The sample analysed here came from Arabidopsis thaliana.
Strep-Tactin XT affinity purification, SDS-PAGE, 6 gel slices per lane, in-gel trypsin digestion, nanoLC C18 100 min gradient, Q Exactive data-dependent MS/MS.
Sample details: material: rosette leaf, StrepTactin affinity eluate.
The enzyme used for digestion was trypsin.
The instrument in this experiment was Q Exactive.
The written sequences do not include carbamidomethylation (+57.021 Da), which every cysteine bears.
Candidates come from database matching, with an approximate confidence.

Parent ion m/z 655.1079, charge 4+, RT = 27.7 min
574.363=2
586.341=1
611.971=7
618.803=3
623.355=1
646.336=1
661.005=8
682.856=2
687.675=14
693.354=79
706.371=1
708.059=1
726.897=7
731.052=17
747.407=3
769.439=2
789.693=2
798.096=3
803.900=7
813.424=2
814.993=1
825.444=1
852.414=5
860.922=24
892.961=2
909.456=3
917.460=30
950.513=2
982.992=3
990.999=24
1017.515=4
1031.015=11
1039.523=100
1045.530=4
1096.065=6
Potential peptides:
* ILSLLPFLNNQKQFERSESTPR | strong, 90%
Modified residues: none
Formula: C117H189N33O35
Precursor error: +0.0 ppm
Matched intensity: 84%
Backbone bonds with an ion: 8 of 21
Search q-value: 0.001
From protein: Small ribosomal subunit protein bS18c (rps18, P56807)
Stretches of unproven order: I1-L4, N10-Q11, Q13-R22
Matched peaks: 618.803 = y10²⁺; 682.856 = y11²⁺; 803.900 = y13²⁺; 860.922 = y14²⁺; 917.460 = y15²⁺; 611.971 = y15³⁺; 990.999 = y16²⁺; 661.005 = y16³⁺; 1039.523 = y17²⁺; 693.354 = y17³⁺; 1096.065 = y18²⁺; 731.052 = y18³⁺; 852.414 = y14-NH3²⁺; 1031.015 = y17-NH3²⁺